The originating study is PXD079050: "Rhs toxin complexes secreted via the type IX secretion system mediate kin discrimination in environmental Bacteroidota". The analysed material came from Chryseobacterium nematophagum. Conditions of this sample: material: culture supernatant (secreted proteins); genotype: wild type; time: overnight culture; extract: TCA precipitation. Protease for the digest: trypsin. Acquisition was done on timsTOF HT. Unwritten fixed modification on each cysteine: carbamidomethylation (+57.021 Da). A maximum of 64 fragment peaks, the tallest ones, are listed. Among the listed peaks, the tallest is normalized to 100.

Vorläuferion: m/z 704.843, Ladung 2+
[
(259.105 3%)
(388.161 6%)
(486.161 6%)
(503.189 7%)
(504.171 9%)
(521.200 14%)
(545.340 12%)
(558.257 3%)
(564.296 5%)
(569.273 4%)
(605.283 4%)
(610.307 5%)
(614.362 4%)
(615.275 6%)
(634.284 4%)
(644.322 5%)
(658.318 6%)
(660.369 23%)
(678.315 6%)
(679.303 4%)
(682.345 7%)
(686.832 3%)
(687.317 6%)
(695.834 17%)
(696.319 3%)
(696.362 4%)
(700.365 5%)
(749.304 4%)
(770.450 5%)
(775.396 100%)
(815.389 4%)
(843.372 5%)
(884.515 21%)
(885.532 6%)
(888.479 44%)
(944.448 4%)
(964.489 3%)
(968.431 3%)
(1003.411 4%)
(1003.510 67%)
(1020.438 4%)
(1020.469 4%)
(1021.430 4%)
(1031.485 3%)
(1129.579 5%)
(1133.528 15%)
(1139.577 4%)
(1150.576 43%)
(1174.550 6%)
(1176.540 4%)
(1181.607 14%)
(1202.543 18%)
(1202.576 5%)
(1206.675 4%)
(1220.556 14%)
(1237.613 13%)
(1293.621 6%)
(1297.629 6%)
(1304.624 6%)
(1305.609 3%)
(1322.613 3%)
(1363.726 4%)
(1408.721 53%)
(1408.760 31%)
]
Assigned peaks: y5 = 545.340, y6 +D = 660.369, y7 +D = 775.396, y8 +I = 888.479, y9 +D = 1003.510, y10 +F = 1150.576, y11 +S = 1237.613, b3 +NGS = 259.105, b5 +FD = 521.200, b6 +I = 634.284, b7 +D = 749.304, b9 +DR = 1020.438, b10 +I = 1133.528, b11 +S = 1220.556, y11-H2O^2 = 610.307, b4-H2O = 388.161, b5-H2O = 503.189, b5-NH3 = 504.171, b9-NH3 = 1003.411, b10-H2O^2 = 558.257, b11-H2O = 1202.543, b12-H2O^2 = 658.318, p-H2O^2 = 695.834, p-NH3^2 = 696.319
Rank 1: NGSFDIDDRISLG (prob. 99%)
Modified residues: none; Elemental formula: C59H93N17O23; Calculated monoisotopic mass: 1407.6630 Da; Explained intensity: 60%; Bond coverage: 10 of 12; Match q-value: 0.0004; Peptide ends: one end was not made by the enzyme